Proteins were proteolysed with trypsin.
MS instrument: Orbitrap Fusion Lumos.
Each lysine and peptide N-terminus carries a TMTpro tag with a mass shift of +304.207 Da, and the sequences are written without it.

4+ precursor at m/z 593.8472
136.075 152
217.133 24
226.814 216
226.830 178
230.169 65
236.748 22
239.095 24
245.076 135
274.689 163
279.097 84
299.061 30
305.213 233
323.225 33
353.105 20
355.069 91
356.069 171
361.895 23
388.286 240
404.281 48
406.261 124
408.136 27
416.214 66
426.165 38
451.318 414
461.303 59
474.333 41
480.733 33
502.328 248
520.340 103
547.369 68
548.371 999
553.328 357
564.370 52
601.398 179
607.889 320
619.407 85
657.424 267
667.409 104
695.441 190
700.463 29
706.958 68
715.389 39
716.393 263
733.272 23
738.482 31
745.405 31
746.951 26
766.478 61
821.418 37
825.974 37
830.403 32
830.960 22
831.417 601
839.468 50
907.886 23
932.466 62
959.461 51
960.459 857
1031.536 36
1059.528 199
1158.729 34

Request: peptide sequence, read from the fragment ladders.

A precursor at m/z 593.8472 with charge 4+ means a neutral mass of 2371.360 Da.

We read the y series from the C-terminus, starting from water plus a proton (19.018):
y1 451.318: +432.300 = K(+304.21)
y2 548.371: +97.053 = P
y3 695.441: +147.070 = F
Gap between the last y ion and the whole peptide (MH+): 1676.93 = unidentified residues

The b-ion series, read from the N-terminus, with a start of 1.007 (one proton):
b1 406.261: +405.254 = T with the terminal +304.21
b2 553.328: +147.067 = F
b3 716.393: +163.065 = Y
b4 831.417: +115.024 = D
b5 960.459: +129.042 = E
b6 1059.528: +99.069 = V

The complement of y 695.441 lies 618.41 from b 1059.528: unidentified residues

Sequence with mass gaps: TFYDEV<gap 618.41>FPK.

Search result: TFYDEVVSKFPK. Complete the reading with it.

VSK[TMTpro] accounts for the 618.41 gap (calc. 618.403).
Total: 2371.361 Da calculated, 2371.360 Da from the precursor.

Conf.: near certain
Assignments: 548.371 y2 | 960.459 b5 | 831.417 b4 | 451.318 y1 | 553.328 b2 | 607.889 y5 2+ | 657.424 y6 2+ | 716.393 b3 | 502.328 internal SK-H2O | 305.213 cleaved tag | 1059.528 b6 | 695.441 y3 | 601.398 internal VSK-H2O | 274.689 y2 2+ | 136.075 immonium Y | 245.076 internal DE | 406.261 b1 | 667.409 internal SKF | 520.340 internal SK | 619.407 internal VSK | 279.097 internal YD | 706.958 y7 2+ | 932.466 a5 | 766.478 internal VSKF | 564.370 y4 2+ | 839.468 b9 2+ | 426.165 internal FYD | 1031.536 a6 | 408.136 internal YDE | 830.960 b9-NH3 2+